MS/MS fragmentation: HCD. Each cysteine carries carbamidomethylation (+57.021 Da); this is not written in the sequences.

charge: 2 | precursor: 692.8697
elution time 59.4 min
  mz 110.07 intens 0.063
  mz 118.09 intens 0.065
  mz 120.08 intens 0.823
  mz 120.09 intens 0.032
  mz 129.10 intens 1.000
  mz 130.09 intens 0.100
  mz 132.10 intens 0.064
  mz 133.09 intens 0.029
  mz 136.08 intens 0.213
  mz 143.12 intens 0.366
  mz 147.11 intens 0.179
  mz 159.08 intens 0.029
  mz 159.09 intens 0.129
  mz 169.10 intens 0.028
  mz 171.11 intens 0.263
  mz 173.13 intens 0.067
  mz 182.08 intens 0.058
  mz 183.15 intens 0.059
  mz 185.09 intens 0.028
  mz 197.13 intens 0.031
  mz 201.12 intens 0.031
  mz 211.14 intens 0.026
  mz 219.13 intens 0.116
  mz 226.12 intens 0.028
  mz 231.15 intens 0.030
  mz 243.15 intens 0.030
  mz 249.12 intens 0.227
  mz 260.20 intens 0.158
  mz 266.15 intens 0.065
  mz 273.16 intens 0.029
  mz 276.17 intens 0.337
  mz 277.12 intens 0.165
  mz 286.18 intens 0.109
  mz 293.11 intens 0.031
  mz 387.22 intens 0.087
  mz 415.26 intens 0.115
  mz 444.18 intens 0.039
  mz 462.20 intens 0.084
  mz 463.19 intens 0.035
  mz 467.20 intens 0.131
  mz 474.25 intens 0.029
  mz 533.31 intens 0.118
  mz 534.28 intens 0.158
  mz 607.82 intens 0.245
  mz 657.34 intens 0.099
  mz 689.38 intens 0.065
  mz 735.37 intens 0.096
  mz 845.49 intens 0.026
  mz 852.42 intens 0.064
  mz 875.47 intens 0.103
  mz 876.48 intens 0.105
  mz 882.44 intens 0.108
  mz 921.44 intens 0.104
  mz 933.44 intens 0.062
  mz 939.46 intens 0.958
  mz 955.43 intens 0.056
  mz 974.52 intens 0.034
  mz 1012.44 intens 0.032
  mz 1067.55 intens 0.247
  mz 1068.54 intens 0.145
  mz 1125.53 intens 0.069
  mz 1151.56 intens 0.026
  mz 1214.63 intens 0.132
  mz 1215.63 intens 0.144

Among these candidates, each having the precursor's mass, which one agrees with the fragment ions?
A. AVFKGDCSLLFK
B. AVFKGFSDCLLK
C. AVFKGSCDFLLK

B, that is, AVFKGFSDCLLK.

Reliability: secure
Peak annotations: y1 +K = 147.11; y2 +L = 260.20; y4 +CL = 533.31; y6 +SD = 735.37; y7 +F = 882.44; y8 +G = 939.46; y9 +K = 1067.55; y9++ = 534.28; y10 +F = 1214.63; y10++ = 607.82; y11++ +V = 657.34; b2 +AV = 171.11; b8 = 852.42; b9 +C = 1012.44; b10 +L = 1125.53; y1-H2O = 129.10; y1-NH3 = 130.09; y8-H2O = 921.44; a2 = 143.12; FK internal = 276.17; imm. F = 120.08; y10 M+1 = 1215.63